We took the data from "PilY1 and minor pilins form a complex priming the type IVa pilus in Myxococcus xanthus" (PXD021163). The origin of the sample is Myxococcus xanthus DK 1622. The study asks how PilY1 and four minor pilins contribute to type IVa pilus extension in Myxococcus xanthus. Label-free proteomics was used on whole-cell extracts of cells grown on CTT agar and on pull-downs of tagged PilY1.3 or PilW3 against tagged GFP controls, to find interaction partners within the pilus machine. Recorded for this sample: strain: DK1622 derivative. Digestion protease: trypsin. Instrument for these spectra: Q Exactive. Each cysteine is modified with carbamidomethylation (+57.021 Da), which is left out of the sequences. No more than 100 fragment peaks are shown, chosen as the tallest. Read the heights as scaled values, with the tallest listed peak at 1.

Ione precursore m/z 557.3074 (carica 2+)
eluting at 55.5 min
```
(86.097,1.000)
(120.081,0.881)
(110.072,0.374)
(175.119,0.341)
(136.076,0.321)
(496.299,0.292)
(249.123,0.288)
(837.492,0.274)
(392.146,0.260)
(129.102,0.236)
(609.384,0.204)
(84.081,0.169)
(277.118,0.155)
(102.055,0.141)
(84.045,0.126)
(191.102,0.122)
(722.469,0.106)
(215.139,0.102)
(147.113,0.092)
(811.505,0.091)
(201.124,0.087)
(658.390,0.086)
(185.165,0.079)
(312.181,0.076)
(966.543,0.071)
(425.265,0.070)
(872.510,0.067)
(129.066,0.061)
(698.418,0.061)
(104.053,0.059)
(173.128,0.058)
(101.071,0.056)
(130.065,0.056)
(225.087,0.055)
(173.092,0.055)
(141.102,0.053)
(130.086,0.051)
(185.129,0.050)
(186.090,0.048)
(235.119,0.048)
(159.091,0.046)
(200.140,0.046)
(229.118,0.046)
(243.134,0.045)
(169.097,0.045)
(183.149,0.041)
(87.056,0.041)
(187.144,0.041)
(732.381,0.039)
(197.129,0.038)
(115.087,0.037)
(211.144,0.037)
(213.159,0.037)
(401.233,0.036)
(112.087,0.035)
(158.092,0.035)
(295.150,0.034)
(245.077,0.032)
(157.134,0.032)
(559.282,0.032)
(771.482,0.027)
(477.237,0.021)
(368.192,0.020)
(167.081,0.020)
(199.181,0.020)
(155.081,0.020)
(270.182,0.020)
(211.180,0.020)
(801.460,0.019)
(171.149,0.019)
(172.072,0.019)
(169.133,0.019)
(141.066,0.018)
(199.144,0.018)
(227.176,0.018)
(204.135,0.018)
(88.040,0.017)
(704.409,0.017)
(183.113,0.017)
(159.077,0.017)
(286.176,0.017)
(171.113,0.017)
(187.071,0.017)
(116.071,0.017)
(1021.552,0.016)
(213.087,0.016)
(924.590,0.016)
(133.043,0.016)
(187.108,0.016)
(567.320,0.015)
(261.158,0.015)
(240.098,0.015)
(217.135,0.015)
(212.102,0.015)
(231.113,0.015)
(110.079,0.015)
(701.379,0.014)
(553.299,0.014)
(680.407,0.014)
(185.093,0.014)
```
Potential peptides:
  FEDLLALHR (0.99)
PTMs: none
Formula: C51H80N14O14
Share of listed intensity explained: 61%
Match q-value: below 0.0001
Observed mass: 1112.600 Da
Order taken from the database: none
Annotation: 86.097 immonium L/I; 120.081 immonium F; 110.072 immonium H; 175.119 y1; 496.299 y4; 249.123 a2; 837.492 y7; 392.146 b3; 609.384 y5; 277.118 b2; 102.055 immonium E; 84.045 immonium E-18; 722.469 y6; 201.124 DL-28 internal; 312.181 y2; 966.543 y8; 425.265 y3; 185.129 LA internal; 229.118 DL internal; 112.087 immonium R-17; 158.092 y1-17; 295.150 y2-17; 245.077 ED internal; 157.134 LA-28 internal; 199.181 LL-28 internal; 227.176 LL internal; 88.040 immonium D